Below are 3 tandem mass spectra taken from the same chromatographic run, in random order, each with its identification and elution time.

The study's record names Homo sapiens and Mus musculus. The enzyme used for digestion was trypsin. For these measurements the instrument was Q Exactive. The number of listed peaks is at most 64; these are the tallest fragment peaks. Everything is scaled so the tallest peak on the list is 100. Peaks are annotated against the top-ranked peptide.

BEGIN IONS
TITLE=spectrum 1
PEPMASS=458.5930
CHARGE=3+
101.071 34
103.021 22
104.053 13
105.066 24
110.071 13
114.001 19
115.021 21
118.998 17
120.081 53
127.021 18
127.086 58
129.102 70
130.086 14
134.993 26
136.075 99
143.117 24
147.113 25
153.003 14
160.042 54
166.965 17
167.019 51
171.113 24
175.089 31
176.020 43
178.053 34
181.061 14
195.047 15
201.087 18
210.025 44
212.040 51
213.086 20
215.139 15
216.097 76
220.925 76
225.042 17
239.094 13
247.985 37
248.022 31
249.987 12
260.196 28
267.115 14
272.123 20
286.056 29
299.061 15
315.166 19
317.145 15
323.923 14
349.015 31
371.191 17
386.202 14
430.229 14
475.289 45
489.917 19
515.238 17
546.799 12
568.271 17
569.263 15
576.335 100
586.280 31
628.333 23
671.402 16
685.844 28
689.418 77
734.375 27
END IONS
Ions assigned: {"y1 +K": 147.113, "y2 +L": 260.196, "y4 +SQ": 475.289, "y5 +T": 576.335, "y6 +L": 689.418, "b2 +SQ": 216.097, "b3 +V": 315.166, "b4 +A": 386.202, "b5 +E": 515.238, "b6 +A": 586.280, "y1-H2O": 129.102, "y1-NH3": 130.086, "y6-H2O": 671.402, "b6-H2O": 568.271, "int(AEA)": 272.123, "int(TSQ)": 317.145, "int(VAEA)": 371.191, "int(LTSQ)": 430.229, "imm Q": 101.071}
Best match: SQVAEAVLTSQLK (confidence 0.99)
Recorded at 94.6 min

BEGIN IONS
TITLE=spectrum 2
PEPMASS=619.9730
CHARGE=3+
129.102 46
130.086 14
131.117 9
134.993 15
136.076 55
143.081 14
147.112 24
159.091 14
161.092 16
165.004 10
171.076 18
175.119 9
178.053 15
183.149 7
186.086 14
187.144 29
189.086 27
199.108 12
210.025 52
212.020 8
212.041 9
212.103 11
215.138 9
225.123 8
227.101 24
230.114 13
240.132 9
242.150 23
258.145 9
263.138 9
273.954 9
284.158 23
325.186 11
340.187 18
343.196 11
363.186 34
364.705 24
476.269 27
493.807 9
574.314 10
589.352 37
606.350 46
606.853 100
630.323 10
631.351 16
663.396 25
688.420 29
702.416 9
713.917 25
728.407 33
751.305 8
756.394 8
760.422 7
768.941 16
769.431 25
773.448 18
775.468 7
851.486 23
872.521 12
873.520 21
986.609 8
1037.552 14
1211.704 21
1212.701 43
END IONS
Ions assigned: {"y1 +K": 147.112, "y3 +SE": 363.186, "y4 +L": 476.269, "y5 +L": 589.352, "y6 +V": 688.420, "y7 +Y": 851.486, "y9 +DA": 1037.552, "b2 +GQ": 186.086, "y1-H2O": 129.102, "y1-NH3": 130.086, "y2-H2O": 258.145, "imm Y": 136.076}
Best match: GQKCEFQDAYVLLSEK (confidence 0.99)
Recorded at 117.8 min

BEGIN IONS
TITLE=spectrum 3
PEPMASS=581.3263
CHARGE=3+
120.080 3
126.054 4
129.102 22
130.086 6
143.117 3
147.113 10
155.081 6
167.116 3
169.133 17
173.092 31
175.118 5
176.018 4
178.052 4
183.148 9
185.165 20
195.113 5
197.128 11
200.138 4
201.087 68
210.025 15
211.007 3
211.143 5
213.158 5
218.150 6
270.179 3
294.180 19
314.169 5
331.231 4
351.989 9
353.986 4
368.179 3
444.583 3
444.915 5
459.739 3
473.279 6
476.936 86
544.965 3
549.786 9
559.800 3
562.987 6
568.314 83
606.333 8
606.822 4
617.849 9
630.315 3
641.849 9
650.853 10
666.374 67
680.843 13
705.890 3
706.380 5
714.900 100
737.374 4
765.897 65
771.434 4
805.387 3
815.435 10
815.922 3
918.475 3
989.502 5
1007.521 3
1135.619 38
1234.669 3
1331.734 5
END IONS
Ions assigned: {"y1 +K": 147.113, "y2 +A": 218.150, "y3 +L": 331.231, "y12": 1135.619, "y12(2+)": 568.314, "y13(2+) +V": 617.849, "y14 +P": 1331.734, "y14(2+)": 666.374, "y15(2+) +P": 714.900, "y15(3+)": 476.936, "y16(2+) +L": 771.434, "b2 +AE": 201.087, "b3 +L": 314.169, "b14(2+)": 641.849, "y1-H2O": 129.102, "y1-NH3": 130.086, "y2-H2O": 200.138, "y12-NH3(2+)": 559.800, "y15-H2O(2+)": 705.890, "a2": 173.092, "int(PG)": 155.081, "int(PP-CO)": 167.116, "int(PV-CO)": 169.133, "int(LP-CO)": 183.148, "int(PP)": 195.113, "int(PV)": 197.128, "int(LP)": 211.143, "int(PPV)": 294.180}
Best match: AELPPVPGGPRGPGELAK (confidence 0.99)
Recorded at 84.7 min